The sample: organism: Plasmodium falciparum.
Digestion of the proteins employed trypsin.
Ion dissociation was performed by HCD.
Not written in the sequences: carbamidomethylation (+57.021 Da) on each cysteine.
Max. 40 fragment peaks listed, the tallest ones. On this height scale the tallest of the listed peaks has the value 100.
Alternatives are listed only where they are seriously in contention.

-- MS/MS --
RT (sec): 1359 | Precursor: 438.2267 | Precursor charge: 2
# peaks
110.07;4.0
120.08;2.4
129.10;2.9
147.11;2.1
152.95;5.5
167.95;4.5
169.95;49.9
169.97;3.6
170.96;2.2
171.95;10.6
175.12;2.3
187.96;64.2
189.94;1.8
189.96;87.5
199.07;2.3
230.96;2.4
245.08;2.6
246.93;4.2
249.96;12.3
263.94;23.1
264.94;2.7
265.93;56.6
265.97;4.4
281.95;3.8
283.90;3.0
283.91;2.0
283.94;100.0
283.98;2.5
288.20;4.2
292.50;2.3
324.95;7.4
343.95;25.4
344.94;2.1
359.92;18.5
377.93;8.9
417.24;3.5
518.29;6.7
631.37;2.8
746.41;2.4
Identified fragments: y1 (175.12), b2 (245.08), y2 (288.20), y3 (417.24), y4 (518.29), y5 (631.37)
Candidates, best first: {"DEITELR": "20%", "EDITEIR": "20%", "EDLTEIR": "20%", "EDLETIR": "15%"}
Measured neutral mass: 874.439 Da